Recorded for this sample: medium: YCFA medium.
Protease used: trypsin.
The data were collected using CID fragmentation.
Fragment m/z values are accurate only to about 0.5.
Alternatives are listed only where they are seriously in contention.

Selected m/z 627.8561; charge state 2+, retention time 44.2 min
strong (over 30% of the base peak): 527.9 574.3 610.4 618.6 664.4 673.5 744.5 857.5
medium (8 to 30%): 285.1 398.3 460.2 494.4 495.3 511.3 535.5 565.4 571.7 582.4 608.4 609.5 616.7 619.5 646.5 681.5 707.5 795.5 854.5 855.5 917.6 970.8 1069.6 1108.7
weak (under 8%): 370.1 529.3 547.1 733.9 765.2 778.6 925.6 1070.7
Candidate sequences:
1. GNLIIAVNPSEK: 0.99
Precursor mass error: -0.2 ppm
Matched intensity: 66%
Bond coverage: 7 of 11
Source protein: Maltose alpha-D-glucosyltransferase/ alpha-amylase (SAMN02745229_03003, A0A1M6AQN2)
Position in protein: 465-476
Organism: Butyrivibrio fibrisolvens
Identified fragments: 460.2 (y4), 574.3 (y5), 673.5 (y6), 744.5 (y7), 857.5 (y8), 970.8 (y9), 285.1 (b3), 398.3 (b4), 511.3 (b5), 582.4 (b6), 681.5 (b7), 795.5 (b8), 1108.7 (b11), 494.4 (b5-NH3), 565.4 (b6-NH3), 664.4 (b7-NH3), 778.6 (b8-NH3), 618.6 (parent-H2O 2+)